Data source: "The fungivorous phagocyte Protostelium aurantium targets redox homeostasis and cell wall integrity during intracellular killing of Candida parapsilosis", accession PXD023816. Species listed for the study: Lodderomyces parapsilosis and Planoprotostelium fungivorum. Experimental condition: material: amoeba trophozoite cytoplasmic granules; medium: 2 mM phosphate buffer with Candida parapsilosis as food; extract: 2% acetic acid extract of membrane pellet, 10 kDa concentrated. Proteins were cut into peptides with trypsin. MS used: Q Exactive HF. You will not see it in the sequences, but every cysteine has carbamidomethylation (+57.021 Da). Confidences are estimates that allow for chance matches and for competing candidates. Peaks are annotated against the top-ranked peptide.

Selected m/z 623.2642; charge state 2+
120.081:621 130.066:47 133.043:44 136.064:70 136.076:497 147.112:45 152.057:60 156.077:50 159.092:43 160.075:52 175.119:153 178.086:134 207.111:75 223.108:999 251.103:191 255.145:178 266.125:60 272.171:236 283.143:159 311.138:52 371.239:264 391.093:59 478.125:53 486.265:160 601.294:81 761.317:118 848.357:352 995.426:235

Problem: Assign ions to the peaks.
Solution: {"y1 +R": 175.119, "y2 +P": 272.171, "y3 +V": 371.239, "y4 +D": 486.265, "y5 +D": 601.294, "y6 +C": 761.317, "y7 +S": 848.357, "y8 +F": 995.426, "b2 +SY": 251.103, "y2-NH3": 255.145, "a2": 223.108, "int. YF-CO": 283.143, "int. YF": 311.138, "int. CDD": 391.093, "int. SCDD": 478.125, "immonium F": 120.081, "immonium C(cam)": 133.043, "immonium Y": 136.076}

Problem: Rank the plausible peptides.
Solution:
1) SYFSCDDVPR 99%

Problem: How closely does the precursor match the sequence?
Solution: Calculation gives m/z 623.2639, hence an error of +0.5 ppm.

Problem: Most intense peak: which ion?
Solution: The identity of the m/z 223.108 peak is a2: the first 2 residues (SY), charge 1+, minus CO.

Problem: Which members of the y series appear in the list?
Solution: y1, y2, y3, y4, y5, y6, y7 and y8.